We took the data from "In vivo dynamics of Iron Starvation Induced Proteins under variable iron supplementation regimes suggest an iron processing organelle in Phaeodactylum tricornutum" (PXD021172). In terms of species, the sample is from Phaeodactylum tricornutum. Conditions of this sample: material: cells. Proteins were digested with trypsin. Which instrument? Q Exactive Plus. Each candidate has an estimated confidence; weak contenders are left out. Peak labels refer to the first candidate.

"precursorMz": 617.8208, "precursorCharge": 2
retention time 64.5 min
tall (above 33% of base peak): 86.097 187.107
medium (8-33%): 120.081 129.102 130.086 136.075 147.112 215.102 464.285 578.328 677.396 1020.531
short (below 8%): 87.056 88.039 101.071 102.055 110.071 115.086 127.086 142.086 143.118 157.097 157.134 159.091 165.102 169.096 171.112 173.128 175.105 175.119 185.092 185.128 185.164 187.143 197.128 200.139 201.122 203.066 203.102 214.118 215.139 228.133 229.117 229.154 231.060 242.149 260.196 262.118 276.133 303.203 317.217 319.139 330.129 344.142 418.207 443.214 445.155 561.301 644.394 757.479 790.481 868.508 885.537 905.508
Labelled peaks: 86.097: Imm-L/I; 87.056: Imm-N; 88.039: a1; 120.081: Imm-F; 129.102: y1-H2O; 130.086: y1-NH3; 143.118: internal-GI-CO; 147.112: y1; 171.112: internal-GI; 187.107: a2; 201.122: internal-DI-CO; 203.066: internal-DD-CO; 214.118: internal-VN; 215.102: b2; 229.117: internal-DI; 231.060: internal-DD; 260.196: y2; 262.118: internal-NF; 317.217: y3; 319.139: internal-NFG; 330.129: b3; 344.142: internal-DDI; 418.207: internal-VNFG; 443.214: internal-VDDI; 445.155: b4; 464.285: y4; 561.301: y5-NH3; 578.328: y5; 677.396: y6; 790.481: y7; 905.508: y8; 1020.531: y9
Putative IDs:
1. DVDDIVNFGIK | 0.99
Mods: none
Elemental formula: C55H87N13O19
Error: +2.4 ppm
Intensity explained: 77%
Taxon: Phaeodactylum tricornutum
Measured neutral mass: 1233.627 Da
Stretches of unproven order: D1-V2